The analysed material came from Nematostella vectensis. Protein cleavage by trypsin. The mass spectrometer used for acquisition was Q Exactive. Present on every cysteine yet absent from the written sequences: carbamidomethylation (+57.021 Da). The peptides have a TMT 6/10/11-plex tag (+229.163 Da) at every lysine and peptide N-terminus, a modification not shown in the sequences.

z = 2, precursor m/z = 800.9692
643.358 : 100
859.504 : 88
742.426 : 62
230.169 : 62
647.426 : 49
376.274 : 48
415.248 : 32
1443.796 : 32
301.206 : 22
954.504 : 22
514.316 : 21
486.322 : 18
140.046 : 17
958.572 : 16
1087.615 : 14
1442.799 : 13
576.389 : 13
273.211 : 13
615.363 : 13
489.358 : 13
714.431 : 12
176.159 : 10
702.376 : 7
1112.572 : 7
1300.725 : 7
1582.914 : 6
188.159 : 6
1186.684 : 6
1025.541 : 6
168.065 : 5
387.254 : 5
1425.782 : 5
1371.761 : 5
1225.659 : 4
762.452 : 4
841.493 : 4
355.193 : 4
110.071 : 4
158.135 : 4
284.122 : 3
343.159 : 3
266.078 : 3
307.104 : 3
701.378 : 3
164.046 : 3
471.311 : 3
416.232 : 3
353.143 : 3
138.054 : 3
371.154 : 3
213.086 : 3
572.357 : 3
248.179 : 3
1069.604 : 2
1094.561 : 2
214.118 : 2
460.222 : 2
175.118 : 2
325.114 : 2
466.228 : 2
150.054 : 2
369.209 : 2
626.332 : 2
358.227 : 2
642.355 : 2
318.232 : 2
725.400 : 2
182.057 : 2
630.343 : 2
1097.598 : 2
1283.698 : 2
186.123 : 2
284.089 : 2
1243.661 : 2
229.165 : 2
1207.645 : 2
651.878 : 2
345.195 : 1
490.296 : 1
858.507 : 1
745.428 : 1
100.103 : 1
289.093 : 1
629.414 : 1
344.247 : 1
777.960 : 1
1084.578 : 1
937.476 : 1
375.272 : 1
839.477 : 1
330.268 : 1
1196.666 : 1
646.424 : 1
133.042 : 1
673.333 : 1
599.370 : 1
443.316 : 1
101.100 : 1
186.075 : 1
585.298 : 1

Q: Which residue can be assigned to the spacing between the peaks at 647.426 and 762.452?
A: The two peaks differ by 115.026; this matches aspartate (D), residue mass 115.027.

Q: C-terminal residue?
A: K = lysine.

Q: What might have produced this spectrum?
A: ANVEVPDASIK (high, 99%)

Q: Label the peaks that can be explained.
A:
| m/z | ion |
|---|---|
| 376.274 | y1 +K |
| 489.358 | y2 +I |
| 576.389 | y3 +S |
| 647.426 | y4 +A |
| 762.452 | y5 +D |
| 859.504 | y6 +P |
| 958.572 | y7 +V |
| 1087.615 | y8 +E |
| 1186.684 | y9 +V |
| 1300.725 | y10 +N |
| 301.206 | b1 +A |
| 415.248 | b2 +N |
| 514.316 | b3 +V |
| 643.358 | b4 +E |
| 742.426 | b5 +V |
| 839.477 | b6 +P |
| 954.504 | b7 +D |
| 1025.541 | b8 +A |
| 1112.572 | b9 +S |
| 1225.659 | b10 +I |
| 629.414 | y4-18 |
| 745.428 | y5-17 |
| 841.493 | y6-18 |
| 1069.604 | y8-18 |
| 1283.698 | y10-17 |
| 642.355 | y10-17^2 |
| 626.332 | b4-17 |
| 725.400 | b5-17 |
| 937.476 | b7-17 |
| 1094.561 | b9-18 |
| 1207.645 | b10-18 |
| 273.211 | a1 |
| 387.254 | a2 |
| 486.322 | a3 |
| 615.363 | a4 |
| 714.431 | a5 |
| 1084.578 | a9 |
| 186.123 | internal-NV-28 |
| 213.086 | internal-PD |
| 214.118 | internal-NV |
| 284.122 | internal-PDA |
| 343.159 | internal-NVE |
| 371.154 | internal-PDAS |
| 230.169 | intact tag |

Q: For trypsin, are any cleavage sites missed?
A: No site was missed.

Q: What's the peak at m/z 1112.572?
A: The ion observed at m/z 1112.572 is b9. It represents the first 9 residues (ANVEVPDAS), charge 1+.

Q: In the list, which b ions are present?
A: b1, b2, b3, b4, b5, b6, b7, b8, b9 and b10.